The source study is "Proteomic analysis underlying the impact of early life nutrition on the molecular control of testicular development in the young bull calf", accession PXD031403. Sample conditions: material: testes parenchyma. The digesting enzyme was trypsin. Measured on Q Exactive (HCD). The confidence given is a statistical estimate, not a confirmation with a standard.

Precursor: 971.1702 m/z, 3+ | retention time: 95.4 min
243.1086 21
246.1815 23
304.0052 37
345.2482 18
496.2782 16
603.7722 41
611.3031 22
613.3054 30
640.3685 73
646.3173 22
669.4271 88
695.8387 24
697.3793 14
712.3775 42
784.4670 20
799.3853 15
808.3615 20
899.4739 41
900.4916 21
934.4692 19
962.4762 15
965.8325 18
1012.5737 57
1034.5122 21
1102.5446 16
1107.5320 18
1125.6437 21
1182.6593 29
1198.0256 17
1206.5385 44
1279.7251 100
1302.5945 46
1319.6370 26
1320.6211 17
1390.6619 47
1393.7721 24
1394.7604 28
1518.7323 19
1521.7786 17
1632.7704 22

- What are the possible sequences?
  FSQHLVSYEDLAQNPGLLDDPNLVVK
Match probability: 99%

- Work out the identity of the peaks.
  246.18: y2, 345.25: y3, 669.43: y6, 784.47: y7, 899.47: y8, 1012.57: y9, 1125.64: y10, 1182.66: y11, 1279.73: y12, 640.37: y12(2+), 1393.77: y13, 697.38: y13(2+), 613.31: b5, 712.38: b6, 962.48: b8, 1206.54: b10, 603.77: b10(2+), 1319.64: b11, 1390.66: b12, 695.84: b12(2+), 1518.73: b13, 1632.77: b14, 1302.59: b11-17, 808.36: b14-17(2+), 243.11: int QN, 496.28: int PGLLD, 611.30: int PGLLDD

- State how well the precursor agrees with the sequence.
  theoretical_mz=971.1661; error=+4.3 ppm.

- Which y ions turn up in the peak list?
  y2, y3, y6, y7, y8, y9, y10, y11, y12 and y13.